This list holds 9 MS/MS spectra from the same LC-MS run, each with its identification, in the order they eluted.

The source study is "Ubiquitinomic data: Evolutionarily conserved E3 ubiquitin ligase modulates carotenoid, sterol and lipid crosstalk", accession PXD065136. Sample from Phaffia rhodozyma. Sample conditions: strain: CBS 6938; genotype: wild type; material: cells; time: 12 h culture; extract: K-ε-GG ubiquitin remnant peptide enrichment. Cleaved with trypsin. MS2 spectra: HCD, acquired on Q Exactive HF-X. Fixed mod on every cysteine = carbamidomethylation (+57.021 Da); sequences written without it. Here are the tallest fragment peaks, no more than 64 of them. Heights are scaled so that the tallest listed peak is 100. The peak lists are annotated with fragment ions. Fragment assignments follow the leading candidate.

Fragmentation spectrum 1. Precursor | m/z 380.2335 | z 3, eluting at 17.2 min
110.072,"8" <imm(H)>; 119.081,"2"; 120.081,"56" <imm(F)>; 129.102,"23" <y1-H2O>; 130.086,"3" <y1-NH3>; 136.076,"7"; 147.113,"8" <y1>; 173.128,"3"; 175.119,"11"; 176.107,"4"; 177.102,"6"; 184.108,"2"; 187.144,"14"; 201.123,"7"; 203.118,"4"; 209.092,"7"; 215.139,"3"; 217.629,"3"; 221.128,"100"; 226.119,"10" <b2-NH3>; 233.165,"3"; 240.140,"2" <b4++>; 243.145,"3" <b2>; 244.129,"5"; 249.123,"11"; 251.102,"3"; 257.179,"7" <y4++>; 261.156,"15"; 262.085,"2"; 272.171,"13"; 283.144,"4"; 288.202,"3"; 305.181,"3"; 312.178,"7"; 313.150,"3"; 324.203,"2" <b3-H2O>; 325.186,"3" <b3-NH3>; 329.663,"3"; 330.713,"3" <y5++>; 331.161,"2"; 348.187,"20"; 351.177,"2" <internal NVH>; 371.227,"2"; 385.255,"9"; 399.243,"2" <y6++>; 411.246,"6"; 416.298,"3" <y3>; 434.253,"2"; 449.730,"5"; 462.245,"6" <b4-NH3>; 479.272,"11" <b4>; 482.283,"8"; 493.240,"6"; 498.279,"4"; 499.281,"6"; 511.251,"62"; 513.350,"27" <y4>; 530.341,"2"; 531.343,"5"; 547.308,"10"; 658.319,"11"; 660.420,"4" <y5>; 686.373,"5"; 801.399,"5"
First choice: KNVHFPLRK
Reliability: 0.99
Mods: none
Error: +1.4 ppm
Share of listed intensity explained: 31%
Bonds covered: 6 of 8
Further peaks fit a co-eluting peptide: NKPDGFAVHR, charge 3, m/z 380.87; its peaks: 175.119: y1, 312.178: y2, 411.246: y3, 482.283: y4, 686.373: y6, 801.399: y7

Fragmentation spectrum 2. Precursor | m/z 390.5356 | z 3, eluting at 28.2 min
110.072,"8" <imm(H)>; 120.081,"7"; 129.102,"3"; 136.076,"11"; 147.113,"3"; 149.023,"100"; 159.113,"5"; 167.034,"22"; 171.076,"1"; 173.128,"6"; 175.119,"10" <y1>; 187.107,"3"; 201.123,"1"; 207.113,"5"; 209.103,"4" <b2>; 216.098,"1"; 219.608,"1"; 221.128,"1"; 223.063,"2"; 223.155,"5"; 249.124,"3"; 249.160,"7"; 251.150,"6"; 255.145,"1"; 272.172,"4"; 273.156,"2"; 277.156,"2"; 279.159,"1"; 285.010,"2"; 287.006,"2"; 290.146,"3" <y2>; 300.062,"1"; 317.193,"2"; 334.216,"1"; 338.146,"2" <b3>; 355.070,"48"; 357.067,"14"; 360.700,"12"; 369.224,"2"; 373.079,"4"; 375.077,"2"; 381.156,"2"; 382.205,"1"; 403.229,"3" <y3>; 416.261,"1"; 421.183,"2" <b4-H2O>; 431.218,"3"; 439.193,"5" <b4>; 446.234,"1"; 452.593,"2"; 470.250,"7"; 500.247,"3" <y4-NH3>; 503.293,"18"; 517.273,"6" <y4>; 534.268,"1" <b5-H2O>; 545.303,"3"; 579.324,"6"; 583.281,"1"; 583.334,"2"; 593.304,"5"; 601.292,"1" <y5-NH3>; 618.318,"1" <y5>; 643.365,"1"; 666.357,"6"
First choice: AHETLTNLDR
Reliability: 0.90
Mods: none
Error: +1.1 ppm
Share of listed intensity explained: 12%
Bonds covered: 8 of 9

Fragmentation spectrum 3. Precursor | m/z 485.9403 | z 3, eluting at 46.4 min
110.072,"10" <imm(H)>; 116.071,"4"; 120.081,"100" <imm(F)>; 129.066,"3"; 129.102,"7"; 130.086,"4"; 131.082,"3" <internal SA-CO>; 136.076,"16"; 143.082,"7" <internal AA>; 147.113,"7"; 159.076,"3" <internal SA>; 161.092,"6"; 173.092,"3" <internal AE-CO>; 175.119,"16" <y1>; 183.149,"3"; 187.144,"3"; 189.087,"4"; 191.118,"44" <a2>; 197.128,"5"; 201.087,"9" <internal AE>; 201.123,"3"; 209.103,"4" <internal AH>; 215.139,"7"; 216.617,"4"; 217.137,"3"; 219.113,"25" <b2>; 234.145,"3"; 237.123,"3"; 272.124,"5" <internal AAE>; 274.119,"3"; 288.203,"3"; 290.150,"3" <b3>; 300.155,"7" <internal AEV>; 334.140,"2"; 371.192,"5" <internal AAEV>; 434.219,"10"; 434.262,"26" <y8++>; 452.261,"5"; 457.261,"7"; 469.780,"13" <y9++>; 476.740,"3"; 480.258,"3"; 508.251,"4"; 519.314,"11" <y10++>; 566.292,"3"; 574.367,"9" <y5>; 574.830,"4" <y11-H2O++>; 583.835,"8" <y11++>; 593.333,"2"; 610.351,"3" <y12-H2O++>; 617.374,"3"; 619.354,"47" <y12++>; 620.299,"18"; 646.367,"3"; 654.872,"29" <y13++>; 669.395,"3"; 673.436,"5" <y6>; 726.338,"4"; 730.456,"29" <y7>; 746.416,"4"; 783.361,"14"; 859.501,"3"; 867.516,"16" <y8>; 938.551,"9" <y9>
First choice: FAAEVAHGVSALKR
Reliability: 0.99
Mods: none
Error: -0.2 ppm
Share of listed intensity explained: 71%
Bonds covered: 10 of 13

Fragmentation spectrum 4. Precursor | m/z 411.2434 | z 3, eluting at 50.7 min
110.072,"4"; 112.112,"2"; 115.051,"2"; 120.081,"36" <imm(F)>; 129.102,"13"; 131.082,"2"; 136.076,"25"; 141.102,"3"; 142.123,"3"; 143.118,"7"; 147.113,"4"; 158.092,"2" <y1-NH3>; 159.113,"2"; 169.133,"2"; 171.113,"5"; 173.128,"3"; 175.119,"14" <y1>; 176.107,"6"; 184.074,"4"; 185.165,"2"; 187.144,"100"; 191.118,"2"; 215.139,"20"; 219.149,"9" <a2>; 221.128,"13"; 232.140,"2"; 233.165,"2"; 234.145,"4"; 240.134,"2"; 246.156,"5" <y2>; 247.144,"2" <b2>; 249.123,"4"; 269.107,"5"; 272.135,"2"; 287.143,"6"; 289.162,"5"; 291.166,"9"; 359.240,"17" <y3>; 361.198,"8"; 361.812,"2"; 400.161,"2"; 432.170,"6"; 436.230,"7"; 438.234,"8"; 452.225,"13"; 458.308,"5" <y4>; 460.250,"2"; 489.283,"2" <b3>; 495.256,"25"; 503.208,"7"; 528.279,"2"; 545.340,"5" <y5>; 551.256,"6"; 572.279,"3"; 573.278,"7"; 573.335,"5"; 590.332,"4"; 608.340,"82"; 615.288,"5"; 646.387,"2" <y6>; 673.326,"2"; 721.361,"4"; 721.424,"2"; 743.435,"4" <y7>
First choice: FVK(gg)PTSVLAR
Reliability: 0.99
Mods: a diglycine remnant of ubiquitin on K3
Error: -0.1 ppm
Share of listed intensity explained: 18%
Bonds covered: 8 of 9

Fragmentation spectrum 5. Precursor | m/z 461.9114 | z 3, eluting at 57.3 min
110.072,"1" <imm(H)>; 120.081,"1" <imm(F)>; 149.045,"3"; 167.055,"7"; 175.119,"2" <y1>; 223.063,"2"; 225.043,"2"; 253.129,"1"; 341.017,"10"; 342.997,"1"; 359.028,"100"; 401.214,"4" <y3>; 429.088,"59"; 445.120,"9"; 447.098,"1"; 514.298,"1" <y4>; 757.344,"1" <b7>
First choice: FIHGCAALLPER
Reliability: 0.90
Mods: only the fixed ones
Error: -0.4 ppm
Share of listed intensity explained: 5%
Bonds covered: 4 of 11

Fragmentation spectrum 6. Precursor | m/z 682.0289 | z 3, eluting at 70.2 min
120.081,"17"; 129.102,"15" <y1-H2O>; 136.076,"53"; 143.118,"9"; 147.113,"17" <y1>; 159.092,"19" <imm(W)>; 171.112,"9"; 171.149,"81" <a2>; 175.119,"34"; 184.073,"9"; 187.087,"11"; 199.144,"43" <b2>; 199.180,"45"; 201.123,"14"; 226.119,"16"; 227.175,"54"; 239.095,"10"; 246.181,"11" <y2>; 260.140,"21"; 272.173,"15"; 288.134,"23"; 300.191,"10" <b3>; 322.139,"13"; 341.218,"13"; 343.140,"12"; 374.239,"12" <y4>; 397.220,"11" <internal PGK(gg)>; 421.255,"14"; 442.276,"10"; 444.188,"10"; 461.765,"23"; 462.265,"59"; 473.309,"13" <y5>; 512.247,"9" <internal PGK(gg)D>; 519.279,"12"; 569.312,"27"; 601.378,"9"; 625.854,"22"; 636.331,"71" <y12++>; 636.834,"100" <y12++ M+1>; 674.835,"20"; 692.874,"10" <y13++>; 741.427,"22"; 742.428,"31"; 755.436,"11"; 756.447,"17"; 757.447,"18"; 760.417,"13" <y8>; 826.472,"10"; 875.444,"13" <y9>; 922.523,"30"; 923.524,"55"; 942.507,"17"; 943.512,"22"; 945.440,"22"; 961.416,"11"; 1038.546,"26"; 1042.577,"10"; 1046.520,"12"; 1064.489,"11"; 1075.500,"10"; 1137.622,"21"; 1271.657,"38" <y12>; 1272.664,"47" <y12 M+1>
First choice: VVTWSSLPGK(gg)DGTEVGAVK
Reliability: 0.99
Mods: a diglycine remnant of ubiquitin on K10
Error: +0.6 ppm
Share of listed intensity explained: 36%
Bonds covered: 10 of 18

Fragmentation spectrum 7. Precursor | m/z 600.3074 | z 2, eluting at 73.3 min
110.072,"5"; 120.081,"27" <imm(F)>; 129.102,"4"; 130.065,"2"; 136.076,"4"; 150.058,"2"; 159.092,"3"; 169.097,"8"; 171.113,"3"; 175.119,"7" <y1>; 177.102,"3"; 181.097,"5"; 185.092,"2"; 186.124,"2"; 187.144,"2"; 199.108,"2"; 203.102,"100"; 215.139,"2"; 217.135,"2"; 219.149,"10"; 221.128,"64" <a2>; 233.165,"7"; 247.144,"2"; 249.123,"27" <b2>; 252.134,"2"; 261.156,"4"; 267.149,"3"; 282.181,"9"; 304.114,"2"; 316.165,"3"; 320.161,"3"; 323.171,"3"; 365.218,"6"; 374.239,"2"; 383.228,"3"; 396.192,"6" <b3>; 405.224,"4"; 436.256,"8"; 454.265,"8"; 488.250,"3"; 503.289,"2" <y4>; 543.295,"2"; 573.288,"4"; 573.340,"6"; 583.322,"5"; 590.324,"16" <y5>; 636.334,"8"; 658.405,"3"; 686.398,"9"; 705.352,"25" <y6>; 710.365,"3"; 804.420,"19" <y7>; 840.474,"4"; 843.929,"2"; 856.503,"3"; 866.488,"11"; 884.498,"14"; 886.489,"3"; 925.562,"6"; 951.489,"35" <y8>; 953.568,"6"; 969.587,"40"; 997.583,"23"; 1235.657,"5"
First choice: TFFVDSNLTR
Reliability: 0.99
Mods: none
Error: +1.7 ppm
Share of listed intensity explained: 37%
Bonds covered: 6 of 9

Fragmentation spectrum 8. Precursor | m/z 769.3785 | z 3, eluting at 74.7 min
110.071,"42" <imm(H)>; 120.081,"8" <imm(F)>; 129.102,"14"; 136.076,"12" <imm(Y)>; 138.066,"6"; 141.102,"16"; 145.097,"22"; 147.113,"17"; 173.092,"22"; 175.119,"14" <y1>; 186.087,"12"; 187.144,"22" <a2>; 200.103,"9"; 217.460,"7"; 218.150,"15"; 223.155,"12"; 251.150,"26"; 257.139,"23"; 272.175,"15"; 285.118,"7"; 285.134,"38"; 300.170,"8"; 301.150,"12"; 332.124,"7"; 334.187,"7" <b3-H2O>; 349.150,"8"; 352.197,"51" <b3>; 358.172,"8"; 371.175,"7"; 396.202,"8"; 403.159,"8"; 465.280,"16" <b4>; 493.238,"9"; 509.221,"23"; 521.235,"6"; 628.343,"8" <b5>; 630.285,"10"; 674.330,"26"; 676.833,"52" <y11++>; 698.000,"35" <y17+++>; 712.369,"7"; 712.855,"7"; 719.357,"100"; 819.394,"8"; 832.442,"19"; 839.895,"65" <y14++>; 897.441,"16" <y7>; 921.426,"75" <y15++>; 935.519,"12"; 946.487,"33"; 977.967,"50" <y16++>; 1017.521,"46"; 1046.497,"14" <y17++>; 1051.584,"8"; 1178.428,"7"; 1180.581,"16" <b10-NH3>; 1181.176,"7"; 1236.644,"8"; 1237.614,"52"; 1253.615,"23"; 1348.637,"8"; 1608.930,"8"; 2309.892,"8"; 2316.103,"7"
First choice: TLHLYPNDSRPDYSPEVFR
Reliability: 0.90
Mods: none
Error: +0.4 ppm
Share of listed intensity explained: 39%
Bonds covered: 7 of 18

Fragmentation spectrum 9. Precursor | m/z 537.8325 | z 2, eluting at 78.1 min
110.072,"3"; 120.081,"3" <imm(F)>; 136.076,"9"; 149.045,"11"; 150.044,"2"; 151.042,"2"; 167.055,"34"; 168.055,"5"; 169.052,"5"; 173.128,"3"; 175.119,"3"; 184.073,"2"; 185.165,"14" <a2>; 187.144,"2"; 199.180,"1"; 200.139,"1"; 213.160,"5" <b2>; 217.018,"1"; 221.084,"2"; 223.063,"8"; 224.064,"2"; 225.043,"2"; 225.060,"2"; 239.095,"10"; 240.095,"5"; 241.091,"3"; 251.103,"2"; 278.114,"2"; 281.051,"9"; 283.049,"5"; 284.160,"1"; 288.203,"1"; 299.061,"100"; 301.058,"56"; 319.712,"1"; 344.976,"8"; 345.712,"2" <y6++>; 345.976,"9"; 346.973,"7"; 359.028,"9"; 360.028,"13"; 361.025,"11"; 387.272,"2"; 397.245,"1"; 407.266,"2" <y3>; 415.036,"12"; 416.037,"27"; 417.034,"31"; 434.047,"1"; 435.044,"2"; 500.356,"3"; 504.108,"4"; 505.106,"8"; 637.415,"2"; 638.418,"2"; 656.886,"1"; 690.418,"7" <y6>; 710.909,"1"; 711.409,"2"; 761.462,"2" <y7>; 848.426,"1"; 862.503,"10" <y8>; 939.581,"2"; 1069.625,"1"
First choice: IVTAPSVLFK
Reliability: 0.90
Mods: none
Error: +1.8 ppm
Share of listed intensity explained: 9%
Bonds covered: 4 of 9